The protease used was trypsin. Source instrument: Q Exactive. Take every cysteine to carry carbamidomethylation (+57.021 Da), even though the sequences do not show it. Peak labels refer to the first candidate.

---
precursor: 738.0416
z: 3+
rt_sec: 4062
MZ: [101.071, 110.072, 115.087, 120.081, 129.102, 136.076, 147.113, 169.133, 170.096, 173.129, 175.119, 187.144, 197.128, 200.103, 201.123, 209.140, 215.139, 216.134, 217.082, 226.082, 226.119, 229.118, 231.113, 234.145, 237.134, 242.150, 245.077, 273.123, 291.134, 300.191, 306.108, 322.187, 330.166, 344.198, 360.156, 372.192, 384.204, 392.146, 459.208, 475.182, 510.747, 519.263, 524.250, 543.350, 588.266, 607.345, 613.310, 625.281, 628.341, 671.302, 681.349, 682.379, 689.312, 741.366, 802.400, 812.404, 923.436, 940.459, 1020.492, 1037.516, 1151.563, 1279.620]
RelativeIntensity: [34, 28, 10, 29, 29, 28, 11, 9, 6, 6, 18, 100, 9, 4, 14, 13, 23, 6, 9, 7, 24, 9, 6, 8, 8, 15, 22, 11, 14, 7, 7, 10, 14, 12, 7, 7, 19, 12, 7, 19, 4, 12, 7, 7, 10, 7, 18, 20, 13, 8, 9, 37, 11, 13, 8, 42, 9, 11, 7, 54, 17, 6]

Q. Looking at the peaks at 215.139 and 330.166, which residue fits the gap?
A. The gap comes to 115.027. The residue that fits is aspartate (D), residue mass 115.027.

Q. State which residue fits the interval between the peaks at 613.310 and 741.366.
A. The gap equals 128.056 and corresponds to glutamine (Q), which has a residue mass of 128.059.

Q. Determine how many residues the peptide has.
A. 18 residues.

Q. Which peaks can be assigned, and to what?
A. 175.119: y1, 322.187: y2, 613.310: y4, 741.366: y5, 812.404: y6, 940.459: y7, 1037.516: y8, 519.263: y8 2+, 1151.563: y9, 1279.620: y10, 215.139: b2, 330.166: b3, 459.208: b4, 923.436: y7-NH3, 1020.492: y8-NH3, 510.747: y8-NH3 2+, 197.128: b2-H2O, 588.266: b5-H2O, 689.312: b6-H2O, 802.400: b7-H2O, 187.144: a2, 200.103: int(QA), 201.123: int(LD-CO), 217.082: int(DE-CO), 226.119: int(PQ), 229.118: int(LD), 242.150: int(LQ), 245.077: int(DE), 392.146: int(DEF), 101.071: immonium Q, 120.081: immonium F, 136.076: immonium Y

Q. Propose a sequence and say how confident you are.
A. TLDEFTILQNPQAQYQFR
Certainty: 99%

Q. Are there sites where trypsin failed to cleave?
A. No, none.

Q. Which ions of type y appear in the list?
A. y1, y2, y4, y5, y6, y7, y8, y9 and y10.